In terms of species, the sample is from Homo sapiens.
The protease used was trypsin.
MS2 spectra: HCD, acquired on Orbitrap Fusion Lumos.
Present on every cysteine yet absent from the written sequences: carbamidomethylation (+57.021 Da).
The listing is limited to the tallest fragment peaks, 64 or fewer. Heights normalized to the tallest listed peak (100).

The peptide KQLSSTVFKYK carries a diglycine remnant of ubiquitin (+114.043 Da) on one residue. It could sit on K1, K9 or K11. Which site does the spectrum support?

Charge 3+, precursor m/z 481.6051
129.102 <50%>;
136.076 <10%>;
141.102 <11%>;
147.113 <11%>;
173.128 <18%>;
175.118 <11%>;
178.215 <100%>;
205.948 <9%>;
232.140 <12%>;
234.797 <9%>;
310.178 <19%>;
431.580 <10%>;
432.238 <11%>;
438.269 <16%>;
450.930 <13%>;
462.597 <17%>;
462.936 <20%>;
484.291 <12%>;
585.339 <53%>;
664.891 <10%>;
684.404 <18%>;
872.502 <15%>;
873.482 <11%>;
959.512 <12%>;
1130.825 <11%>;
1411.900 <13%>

Position of the modification: K1. Written out: K[GG]QLSSTVFKYK. For y_3 at 438.269, y_4 at 585.339 and y_5 at 684.404, K1 gives a match and placement on K9 gives none. The modification must be on K1, not on K11, to fit y_2 at 310.178, y_4 at 585.339 and y_5 at 684.404.

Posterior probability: 0.99
What each peak is:
- 147.113: y_1
- 310.178: y_2
- 438.269: y_3
- 585.339: y_4
- 684.404: y_5
- 872.502: y_7
- 959.512: y_8
- 484.291: b_3
- 129.102: y_1-H2O
- 136.076: immonium Y